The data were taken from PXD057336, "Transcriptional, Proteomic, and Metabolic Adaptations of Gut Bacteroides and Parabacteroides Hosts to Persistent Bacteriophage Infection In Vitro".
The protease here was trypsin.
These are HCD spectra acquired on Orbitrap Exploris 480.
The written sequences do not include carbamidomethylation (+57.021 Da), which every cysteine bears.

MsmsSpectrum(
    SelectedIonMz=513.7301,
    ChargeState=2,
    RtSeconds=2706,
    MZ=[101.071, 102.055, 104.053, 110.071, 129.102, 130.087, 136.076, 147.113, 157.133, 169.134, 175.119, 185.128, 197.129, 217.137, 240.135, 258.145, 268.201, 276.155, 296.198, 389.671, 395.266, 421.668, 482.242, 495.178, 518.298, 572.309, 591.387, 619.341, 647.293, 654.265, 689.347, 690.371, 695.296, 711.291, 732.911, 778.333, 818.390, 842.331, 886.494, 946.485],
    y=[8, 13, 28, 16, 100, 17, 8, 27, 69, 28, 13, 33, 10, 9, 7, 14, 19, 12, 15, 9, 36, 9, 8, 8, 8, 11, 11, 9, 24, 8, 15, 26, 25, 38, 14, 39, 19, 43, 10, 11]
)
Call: ALMGSNM(+15.99)MR (uncertain); alternatively ALMGSNMM(+15.99)R (uncertain)
The peaks do not settle the modification site.
Matched peaks for the leading candidate: {"imm M": 104.053, "a2": 157.133, "y1": 175.119, "b2": 185.128, "y7-CH4SO^2": 389.671, "y7^2": 421.668, "y6-CH4SO": 647.293, "y5": 654.265, "y6": 711.291, "y7-CH4SO": 778.333, "y7": 842.331}